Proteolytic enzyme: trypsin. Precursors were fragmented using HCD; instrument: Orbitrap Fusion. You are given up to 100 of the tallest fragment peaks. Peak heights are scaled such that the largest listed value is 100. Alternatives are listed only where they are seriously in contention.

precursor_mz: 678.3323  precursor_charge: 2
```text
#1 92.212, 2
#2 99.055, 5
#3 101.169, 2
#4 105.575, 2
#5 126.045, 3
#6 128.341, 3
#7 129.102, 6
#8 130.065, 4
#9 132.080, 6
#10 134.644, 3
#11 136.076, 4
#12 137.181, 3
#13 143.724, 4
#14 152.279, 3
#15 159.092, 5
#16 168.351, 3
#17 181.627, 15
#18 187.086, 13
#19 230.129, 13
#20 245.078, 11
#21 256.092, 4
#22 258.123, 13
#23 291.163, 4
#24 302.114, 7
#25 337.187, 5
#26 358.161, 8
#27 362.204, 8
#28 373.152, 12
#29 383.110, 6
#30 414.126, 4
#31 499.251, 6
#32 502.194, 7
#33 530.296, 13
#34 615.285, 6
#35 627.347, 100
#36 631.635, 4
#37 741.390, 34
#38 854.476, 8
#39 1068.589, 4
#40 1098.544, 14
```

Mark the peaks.
362.20 y4, 530.30 y6, 627.35 y7, 741.39 y8, 854.48 y9, 1098.54 y11, 258.12 b2, 373.15 b3, 502.19 b4, 615.29 b5, 129.10 y1-H2O, 230.13 a2, 245.08 DE internal, 302.11 WD internal, 337.19 PPAA internal, 358.16 DEL internal, 159.09 W immonium

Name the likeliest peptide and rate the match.
AWDELNPPAASGK
Match probability: 99%
Also possible: n/a

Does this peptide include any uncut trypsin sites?
No site was missed.